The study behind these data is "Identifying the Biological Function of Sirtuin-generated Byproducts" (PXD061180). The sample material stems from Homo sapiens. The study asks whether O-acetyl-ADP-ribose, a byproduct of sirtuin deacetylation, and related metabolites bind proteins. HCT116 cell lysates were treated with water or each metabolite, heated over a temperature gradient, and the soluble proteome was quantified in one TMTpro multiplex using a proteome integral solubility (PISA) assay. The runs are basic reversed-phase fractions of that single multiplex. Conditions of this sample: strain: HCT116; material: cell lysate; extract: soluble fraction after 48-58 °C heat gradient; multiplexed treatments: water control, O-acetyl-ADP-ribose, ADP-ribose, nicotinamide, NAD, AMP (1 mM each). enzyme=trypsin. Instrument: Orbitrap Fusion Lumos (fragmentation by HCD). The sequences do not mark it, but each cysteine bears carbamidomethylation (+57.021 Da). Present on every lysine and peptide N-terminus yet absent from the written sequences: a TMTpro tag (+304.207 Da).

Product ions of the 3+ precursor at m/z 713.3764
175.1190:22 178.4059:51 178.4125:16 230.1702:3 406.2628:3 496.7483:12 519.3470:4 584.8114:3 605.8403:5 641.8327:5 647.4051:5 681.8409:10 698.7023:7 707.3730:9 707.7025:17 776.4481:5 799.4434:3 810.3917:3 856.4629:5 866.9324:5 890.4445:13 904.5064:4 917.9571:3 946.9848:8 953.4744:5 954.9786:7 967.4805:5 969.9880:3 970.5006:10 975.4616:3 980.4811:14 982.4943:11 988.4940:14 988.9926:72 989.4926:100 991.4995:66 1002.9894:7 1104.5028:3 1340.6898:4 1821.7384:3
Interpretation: TLQEQLENGPNTQLAR with a sodium ion in place of a proton (+21.982 Da); the site is not settled
P(correct): 0.90
From protein: Ribosome-binding protein 1 (RRBP1, Q9P2E9); Residues: 782-797; Protein's organism: Homo sapiens; Observed mass: 2137.107 Da
Fragment assignments: [(175.1190, "y1"), (707.7025, "prec-NH3^3+"), (681.8409, "y12^2+"), (970.5006, "y9"), (707.3730, "prec-H2O^3+"), (866.9324, "y15^2+"), (953.4744, "y9-NH3"), (776.4481, "b4"), (647.4051, "b3"), (856.4629, "y8"), (519.3470, "b2"), (904.5064, "b5"), (406.2628, "b1"), (799.4434, "y7"), (810.3917, "y14^2+"), (1104.5028, "y10-NH3")]